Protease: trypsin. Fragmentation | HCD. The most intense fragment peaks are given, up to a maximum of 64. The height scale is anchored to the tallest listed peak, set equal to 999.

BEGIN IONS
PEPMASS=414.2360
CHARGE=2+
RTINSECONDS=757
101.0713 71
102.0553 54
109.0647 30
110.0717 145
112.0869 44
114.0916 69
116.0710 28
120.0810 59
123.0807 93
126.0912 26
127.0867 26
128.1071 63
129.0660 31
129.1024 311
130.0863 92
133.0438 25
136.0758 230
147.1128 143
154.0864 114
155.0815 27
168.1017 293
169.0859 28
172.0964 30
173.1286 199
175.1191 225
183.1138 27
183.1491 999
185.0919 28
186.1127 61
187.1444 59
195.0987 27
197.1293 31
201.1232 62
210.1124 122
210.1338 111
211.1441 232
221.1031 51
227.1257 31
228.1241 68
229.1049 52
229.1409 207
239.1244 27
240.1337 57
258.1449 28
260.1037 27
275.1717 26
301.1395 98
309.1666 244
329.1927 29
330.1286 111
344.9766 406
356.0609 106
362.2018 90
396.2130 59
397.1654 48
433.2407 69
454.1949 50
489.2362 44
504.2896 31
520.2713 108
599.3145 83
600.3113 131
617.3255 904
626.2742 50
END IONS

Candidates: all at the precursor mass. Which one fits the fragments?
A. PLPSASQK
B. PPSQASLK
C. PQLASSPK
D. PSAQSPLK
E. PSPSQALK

It is A, PLPSASQK.

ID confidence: near certain
What each peak is:
Q immonium: 101.0713
y1-18: 129.1024
y1-17: 130.0863
y1: 147.1128
a2: 183.1491
int PS: 185.0919
b2: 211.1441
y2-17: 258.1449
y2: 275.1717
y6^2: 309.1666
y3: 362.2018
y4: 433.2407
y5: 520.2713
y6-18: 599.3145
y6: 617.3255